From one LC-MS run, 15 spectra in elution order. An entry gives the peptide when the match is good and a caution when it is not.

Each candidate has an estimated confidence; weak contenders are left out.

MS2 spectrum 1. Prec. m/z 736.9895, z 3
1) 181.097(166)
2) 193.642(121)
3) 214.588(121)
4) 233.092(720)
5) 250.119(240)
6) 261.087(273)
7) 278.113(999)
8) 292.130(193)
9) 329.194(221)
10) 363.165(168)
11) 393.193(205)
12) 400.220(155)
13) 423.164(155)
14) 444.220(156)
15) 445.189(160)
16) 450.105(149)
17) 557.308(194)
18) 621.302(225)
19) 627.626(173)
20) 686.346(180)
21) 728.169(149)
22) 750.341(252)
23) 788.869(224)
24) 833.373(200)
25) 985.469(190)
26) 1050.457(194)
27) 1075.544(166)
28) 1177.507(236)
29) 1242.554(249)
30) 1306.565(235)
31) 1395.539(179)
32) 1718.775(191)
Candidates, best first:
- YNYQAAKEQSEM[+15.9949]EIDM[+15.9949]AR (confidence 0.60)
- something unlisted (confidence 0.40)
Annotation: y3 393.19, y5 621.30, y6 750.34, b2 278.11, y3-CH4SO 329.19, y4-CH4SO 444.22, y5-CH4SO 557.31, y6-CH4SO 686.35, y11-CH4SO 1306.57, b2-NH3 261.09, b3-H2O 423.16, a2 250.12, YQA internal 363.17, AAKE internal 400.22

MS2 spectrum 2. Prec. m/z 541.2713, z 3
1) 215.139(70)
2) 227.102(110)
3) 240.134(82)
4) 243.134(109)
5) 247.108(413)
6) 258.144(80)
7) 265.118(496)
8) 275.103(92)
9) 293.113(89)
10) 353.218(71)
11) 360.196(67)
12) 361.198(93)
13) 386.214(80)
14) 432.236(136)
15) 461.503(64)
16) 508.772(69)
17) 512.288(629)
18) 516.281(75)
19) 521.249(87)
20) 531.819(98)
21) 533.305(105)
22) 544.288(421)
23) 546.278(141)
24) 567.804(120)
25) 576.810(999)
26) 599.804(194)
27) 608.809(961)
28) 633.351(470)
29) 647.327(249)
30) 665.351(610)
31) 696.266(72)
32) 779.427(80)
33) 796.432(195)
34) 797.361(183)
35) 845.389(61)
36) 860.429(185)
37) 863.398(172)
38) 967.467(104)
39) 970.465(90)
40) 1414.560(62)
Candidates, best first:
- EYIEARPELAM[+15.9949]AGR (confidence 0.90)
Molecular formula: C69H112N20O23S
Theoretical neutral mass: 1620.7930 Da
Error: -0.6 ppm
From protein: Aminoglycoside phosphotransferase domain-containing protein (CT2055, Q8KAU7)
Annotation: y5 521.25, y8 860.43, y9²⁺ 508.77, y10²⁺ 544.29, y11²⁺ 608.81, y12²⁺ 665.35, b2 293.11, y4-CH4SO 386.21, y8-CH4SO 796.43, y10-CH4SO²⁺ 512.29, y11-CH4SO²⁺ 576.81, y11-H2O²⁺ 599.80, y12-CH4SO²⁺ 633.35, b2-H2O 275.10, b8-H2O 970.47, a2 265.12

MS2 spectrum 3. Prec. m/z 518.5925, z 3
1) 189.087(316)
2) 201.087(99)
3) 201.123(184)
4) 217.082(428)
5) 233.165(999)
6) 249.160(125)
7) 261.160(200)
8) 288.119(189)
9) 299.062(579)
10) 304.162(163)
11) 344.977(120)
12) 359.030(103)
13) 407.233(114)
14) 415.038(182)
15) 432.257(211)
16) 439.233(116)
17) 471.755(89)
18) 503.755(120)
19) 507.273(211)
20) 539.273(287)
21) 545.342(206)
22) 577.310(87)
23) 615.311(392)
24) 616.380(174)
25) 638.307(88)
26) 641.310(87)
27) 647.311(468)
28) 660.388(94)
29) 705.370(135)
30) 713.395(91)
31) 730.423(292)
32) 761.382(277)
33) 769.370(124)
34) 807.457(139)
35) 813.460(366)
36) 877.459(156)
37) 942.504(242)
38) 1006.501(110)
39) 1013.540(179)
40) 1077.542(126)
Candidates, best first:
- FLSEAEM[+15.9949]NALKER (confidence 0.99)
Molecular formula: C66H108N18O23S
Theoretical neutral mass: 1552.7555 Da
Error: +0.1 ppm
From protein: Aspartate--tRNA(Asp/Asn) ligase (aspS, Q8KCT7)
Annotation: y2 304.16, y3 432.26, y4 545.34, y5 616.38, y6 730.42, y7 877.46, y7²⁺ 439.23, y8 1006.50, y8²⁺ 503.76, y9 1077.54, y9²⁺ 539.27, y11²⁺ 647.31, b2 261.16, y6-NH3 713.40, y7-CH4SO 813.46, y7-CH4SO²⁺ 407.23, y8-CH4SO 942.50, y8-CH4SO²⁺ 471.76, y9-CH4SO 1013.54, y9-CH4SO²⁺ 507.27, y11-CH4SO²⁺ 615.31, y11-H2O²⁺ 638.31, a2 233.17, SE-CO internal 189.09, EA internal 201.09, LS internal 201.12, SE internal 217.08, SEA internal 288.12

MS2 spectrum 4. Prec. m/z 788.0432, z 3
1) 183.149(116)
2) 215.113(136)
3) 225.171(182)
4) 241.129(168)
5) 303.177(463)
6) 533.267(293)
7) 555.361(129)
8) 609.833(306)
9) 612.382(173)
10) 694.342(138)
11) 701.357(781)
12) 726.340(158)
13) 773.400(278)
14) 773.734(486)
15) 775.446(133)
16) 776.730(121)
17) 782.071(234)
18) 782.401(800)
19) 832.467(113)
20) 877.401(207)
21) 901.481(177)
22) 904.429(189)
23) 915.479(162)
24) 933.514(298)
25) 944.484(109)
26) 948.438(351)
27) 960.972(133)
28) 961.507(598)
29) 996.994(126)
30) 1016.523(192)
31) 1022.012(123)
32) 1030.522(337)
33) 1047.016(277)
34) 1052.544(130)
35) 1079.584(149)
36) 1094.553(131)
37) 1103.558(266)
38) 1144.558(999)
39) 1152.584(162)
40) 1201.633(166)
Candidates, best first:
- EATGNEVPLPETM[+15.9949]EEIM[+15.9949]SKPK (confidence 0.60)
- something unlisted (confidence 0.40)
Annotation: y12²⁺ 726.34, y12-CH4SO²⁺ 694.34, y18-H2O²⁺ 1022.01
Likely interfering peptide: RLTAIGYGETRPVATNETEAGR [z=3] - y3 303.18, y5 533.27, b5 555.36, b6 612.38, b7 775.45, b8 832.47, y8 877.40, y9 948.44, b9 961.51, y11 1144.56

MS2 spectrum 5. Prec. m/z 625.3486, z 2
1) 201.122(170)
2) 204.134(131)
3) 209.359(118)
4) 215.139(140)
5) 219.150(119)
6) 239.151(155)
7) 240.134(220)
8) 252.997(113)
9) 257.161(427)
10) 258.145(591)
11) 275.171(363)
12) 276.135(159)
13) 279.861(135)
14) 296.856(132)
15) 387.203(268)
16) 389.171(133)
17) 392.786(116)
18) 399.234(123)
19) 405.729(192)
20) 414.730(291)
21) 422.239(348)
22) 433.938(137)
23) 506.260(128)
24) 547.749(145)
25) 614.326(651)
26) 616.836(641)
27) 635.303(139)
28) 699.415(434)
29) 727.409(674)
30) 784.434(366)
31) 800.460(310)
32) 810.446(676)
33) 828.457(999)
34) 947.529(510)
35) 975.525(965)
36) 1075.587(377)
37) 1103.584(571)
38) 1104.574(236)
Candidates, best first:
- RLETNLTFQK (confidence 0.99)
Molecular formula: C55H92N16O17
Theoretical neutral mass: 1248.6826 Da
Error: +0.0 ppm
From protein: Hydrolase, haloacid dehalogenase-like family (CT1315, Q8KCU5)
Annotation: y2 275.17, y3 422.24, b3 399.23, b5 614.33, b6 727.41, b7 828.46, b7²⁺ 414.73, b8 975.53, b9 1103.58, y2-H2O 257.16, y2-NH3 258.15, y4-NH3 506.26, y9-H2O 1075.59, b7-H2O 810.45, b7-H2O²⁺ 405.73, a6 699.42, a7 800.46, a8 947.53, prec-NH3²⁺ 616.84, LT internal 215.14, FQ internal 276.14

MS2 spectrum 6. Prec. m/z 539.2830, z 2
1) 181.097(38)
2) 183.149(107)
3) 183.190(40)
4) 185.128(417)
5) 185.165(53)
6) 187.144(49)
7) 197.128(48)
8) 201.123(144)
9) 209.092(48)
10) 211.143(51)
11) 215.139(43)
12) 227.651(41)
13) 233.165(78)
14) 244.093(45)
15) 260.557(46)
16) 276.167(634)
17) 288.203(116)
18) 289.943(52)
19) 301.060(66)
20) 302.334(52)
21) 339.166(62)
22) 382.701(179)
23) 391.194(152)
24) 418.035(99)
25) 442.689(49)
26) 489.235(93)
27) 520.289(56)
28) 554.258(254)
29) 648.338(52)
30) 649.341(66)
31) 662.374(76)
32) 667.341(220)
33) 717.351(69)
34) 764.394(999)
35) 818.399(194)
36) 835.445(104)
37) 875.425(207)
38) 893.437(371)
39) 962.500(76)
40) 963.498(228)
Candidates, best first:
- AIEPLYDTR (confidence 0.99)
Molecular formula: C48H76N12O16
Theoretical neutral mass: 1076.5502 Da
Error: +1.1 ppm
From protein: Polysulfide reductase, subunit A, putative (CT0496, Q8KF36)
Annotation: y2 276.17, y3 391.19, y4 554.26, y5 667.34, y6 764.39, y6²⁺ 382.70, y7 893.44, b2 185.13, y7-H2O 875.43, PL-CO internal 183.15, PL internal 211.14, PLYD internal 489.24

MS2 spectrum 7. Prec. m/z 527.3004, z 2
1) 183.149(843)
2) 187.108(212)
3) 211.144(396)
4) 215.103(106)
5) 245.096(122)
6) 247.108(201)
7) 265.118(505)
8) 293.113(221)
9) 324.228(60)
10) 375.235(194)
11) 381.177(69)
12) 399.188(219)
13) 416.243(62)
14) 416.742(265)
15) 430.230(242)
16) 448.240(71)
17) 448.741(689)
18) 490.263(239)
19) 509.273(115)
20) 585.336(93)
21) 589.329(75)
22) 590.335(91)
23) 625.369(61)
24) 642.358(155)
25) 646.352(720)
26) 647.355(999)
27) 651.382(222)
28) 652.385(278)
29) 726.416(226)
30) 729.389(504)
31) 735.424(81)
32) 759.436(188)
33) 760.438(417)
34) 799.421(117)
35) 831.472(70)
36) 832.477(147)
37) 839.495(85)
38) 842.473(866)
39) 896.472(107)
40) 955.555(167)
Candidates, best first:
- DVITLDHIK (confidence 0.90)
Molecular formula: C47H80N12O15
Theoretical neutral mass: 1052.5866 Da
Error: -0.3 ppm
From protein: Adenosylhomocysteinase (ahcY, Q8KEG8)
Annotation: y5 625.37, y6 726.42, y7 839.50, b2 215.10, a2 187.11
Likely interfering peptide: EYIGVDSLR [z=2] - b2 293.11, y3 375.24, y4 490.26, y5 589.33, y6 646.35, y7 759.44

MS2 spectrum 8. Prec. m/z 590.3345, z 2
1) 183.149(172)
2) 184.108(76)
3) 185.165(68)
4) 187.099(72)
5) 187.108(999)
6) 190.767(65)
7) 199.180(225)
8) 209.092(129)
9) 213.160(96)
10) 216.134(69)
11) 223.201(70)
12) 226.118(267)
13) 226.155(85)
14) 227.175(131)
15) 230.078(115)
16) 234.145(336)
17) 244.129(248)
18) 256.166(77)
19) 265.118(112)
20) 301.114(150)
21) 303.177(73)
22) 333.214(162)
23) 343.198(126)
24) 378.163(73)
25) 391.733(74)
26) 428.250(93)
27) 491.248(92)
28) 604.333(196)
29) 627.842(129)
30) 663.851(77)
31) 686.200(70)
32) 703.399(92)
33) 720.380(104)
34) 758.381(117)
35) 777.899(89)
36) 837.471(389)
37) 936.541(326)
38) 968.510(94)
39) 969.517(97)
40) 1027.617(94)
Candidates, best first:
- DKVYDIIVSK (confidence 0.90)
Molecular formula: C54H90N12O17
Theoretical neutral mass: 1178.6547 Da
Error: -0.2 ppm
From protein: Acyl carrier protein (acpP, Q8KAN9)
Annotation: y2 234.15, y3 333.21, y7 837.47, y8 936.54, b2 244.13, b3 343.20, b2-H2O 226.12, a2 216.13, VYD internal 378.16, VYDI internal 491.25

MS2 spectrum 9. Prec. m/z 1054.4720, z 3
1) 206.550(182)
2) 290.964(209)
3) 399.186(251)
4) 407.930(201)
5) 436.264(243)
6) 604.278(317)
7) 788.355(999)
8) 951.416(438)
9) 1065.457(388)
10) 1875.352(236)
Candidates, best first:
- VTDTVPVAGM[+15.9949]ENTAFAM[+15.9949]TEVNYPSGENER (confidence 0.60)
- something unlisted (confidence 0.40)
Annotation: y5 604.28, y7 788.36, y8 951.42, y9 1065.46, b4-H2O 399.19

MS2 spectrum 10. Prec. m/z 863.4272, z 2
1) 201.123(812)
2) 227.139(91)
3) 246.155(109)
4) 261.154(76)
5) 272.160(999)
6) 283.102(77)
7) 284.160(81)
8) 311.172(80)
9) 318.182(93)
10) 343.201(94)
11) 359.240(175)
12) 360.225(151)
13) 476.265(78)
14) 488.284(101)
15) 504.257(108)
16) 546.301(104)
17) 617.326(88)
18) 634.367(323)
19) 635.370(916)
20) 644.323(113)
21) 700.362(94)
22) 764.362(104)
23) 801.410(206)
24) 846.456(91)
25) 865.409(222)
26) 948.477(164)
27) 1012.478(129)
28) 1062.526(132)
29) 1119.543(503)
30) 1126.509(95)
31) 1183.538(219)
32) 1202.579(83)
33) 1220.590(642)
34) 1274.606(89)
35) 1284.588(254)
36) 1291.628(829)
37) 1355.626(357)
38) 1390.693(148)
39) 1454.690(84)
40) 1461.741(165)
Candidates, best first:
- SIAVATGNFTM[+15.9949]EELAR (confidence 0.99)
Molecular formula: C73H120N20O26S
Theoretical neutral mass: 1724.8403 Da
Error: -0.3 ppm
From protein: Hydrolase, haloacid dehalogenase-like family (CT1708, Q8KBS5)
Annotation: y2 246.16, y3 359.24, y4 488.28, y5 617.33, y6 764.36, y7 865.41, y8 1012.48, y9 1126.51, y10 1183.54, y11 1284.59, y12 1355.63, y13 1454.69, b2 201.12, b3 272.16, y6-CH4SO 700.36, y7-CH4SO 801.41, y8-CH4SO 948.48, y9-CH4SO 1062.53, y10-CH4SO 1119.54, y11-CH4SO 1220.59, y12-CH4SO 1291.63, y13-CH4SO 1390.69, y14-CH4SO 1461.74

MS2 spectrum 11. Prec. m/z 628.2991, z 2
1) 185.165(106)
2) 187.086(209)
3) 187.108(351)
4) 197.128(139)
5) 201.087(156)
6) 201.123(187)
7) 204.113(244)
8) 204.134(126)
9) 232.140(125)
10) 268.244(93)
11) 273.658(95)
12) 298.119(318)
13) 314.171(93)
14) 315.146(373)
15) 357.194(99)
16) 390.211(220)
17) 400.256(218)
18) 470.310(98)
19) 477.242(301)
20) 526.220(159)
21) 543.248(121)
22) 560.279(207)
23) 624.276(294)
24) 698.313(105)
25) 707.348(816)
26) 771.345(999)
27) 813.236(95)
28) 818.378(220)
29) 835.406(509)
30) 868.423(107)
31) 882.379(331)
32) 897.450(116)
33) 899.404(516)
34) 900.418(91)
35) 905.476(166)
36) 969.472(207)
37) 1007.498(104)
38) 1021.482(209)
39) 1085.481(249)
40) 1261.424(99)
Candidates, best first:
- GLWQFM[+15.9949]SGTGR (confidence 0.99)
Molecular formula: C55H82N16O16S
Theoretical neutral mass: 1254.5815 Da
Error: +1.7 ppm
From protein: Membrane-bound lytic murein transglycosylase, putative (CT0979, Q8KDR6)
Annotation: y2 232.14, y4 390.21, y5 477.24, y6 624.28, y7 771.35, y8 899.40, y9 1085.48, y9²⁺ 543.25, b3 357.19, y6-CH4SO 560.28, y7-CH4SO 707.35, y8-CH4SO 835.41, y8-NH3 882.38, y9-CH4SO 1021.48

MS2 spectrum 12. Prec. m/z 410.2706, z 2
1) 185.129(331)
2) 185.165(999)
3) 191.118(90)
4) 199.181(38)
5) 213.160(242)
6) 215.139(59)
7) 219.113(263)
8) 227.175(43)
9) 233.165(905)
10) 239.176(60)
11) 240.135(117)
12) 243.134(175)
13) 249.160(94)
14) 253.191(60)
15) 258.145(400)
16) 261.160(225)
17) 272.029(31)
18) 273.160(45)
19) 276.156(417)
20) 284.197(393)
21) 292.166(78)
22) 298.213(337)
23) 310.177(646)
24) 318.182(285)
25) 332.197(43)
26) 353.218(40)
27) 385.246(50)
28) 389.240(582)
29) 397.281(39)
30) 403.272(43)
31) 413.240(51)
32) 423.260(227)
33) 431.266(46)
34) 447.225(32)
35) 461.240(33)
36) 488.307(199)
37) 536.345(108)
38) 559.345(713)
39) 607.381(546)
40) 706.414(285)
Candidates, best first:
- LVALLYK (confidence 0.98)
Molecular formula: C41H70N8O9
Theoretical neutral mass: 818.5266 Da
Error: +0.1 ppm
From protein: FusA/NodT family protein (CT0376, Q8KFF1)
Annotation: y2 310.18, y3 423.26, y4 536.35, y5 607.38, b2 213.16, b3 284.20, b4 397.28, y2-H2O 292.17, a2 185.17, ALL internal 298.21
Likely interfering peptide: LFAVLEK [z=2] - b2 261.16, y2 276.16, b3 332.20, y3 389.24, b4 431.27, y4 488.31, y5 559.35, y6 706.41

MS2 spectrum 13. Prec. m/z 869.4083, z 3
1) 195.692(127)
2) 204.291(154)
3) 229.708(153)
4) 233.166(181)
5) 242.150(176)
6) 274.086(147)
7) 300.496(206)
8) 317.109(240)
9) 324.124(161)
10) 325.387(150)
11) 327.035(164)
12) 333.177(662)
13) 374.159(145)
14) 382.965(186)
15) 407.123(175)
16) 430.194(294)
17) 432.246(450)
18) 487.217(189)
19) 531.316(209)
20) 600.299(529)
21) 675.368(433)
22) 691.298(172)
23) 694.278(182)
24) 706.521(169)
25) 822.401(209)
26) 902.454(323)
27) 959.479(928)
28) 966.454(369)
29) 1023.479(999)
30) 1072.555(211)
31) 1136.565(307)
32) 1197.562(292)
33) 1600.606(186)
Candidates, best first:
- LGGSDAVISGM[+15.9949]DFGFIGGSM[+15.9949]GSVVGEK (confidence 0.90)
Molecular formula: C111H176N28O40S2
Theoretical neutral mass: 2605.2040 Da
Error: -0.4 ppm
From protein: Acetyl-coenzyme A carboxylase carboxyl transferase subunit beta (accD, Q8KC71)
Annotation: y3 333.18, y4 432.25, y5 531.32, y7 675.37, y8 822.40, y10 966.45, y11 1023.48, y12 1136.57, b5 430.19, b7 600.30, y10-CH4SO 902.45, y11-CH4SO 959.48, GGSD internal 317.11, SGM[+15.9949]D internal 407.12

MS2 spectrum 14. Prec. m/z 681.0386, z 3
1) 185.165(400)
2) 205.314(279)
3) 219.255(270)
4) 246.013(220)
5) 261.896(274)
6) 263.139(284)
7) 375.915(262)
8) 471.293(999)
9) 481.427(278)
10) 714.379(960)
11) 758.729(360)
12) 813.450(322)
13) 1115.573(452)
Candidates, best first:
- VLGGGLM[+15.9949]EASAILVGGEPGIGK (confidence 0.60)
- something unlisted (confidence 0.40)
Annotation: y5 471.29, y8 714.38, y9 813.45, b12 1115.57, a2 185.17

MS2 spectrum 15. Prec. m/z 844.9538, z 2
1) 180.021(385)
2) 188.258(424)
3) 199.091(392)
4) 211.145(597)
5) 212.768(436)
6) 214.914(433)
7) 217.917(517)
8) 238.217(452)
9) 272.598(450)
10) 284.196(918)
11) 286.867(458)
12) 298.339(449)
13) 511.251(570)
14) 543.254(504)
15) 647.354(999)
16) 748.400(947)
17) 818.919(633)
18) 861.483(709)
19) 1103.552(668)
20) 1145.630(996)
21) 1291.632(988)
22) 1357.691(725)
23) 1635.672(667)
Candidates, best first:
- FIAPDNGLLTPVFER (confidence 0.90)
Molecular formula: C79H121N19O22
Theoretical neutral mass: 1687.8934 Da
Error: -0.2 ppm
From protein: SAM-dependent chlorinase/fluorinase (CT1550, Q8KC75)
Annotation: y5 647.35, y6 748.40, y7 861.48, y10 1145.63, GLL internal 284.20

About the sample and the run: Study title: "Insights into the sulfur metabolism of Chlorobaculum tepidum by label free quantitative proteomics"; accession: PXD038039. Sample species: Chlorobaculum tepidum TLS. Sample conditions: material: extracellular sulfur globules; time: 20 hours post incubation. Protease used: trypsin. For these spectra the fragmentation method was HCD.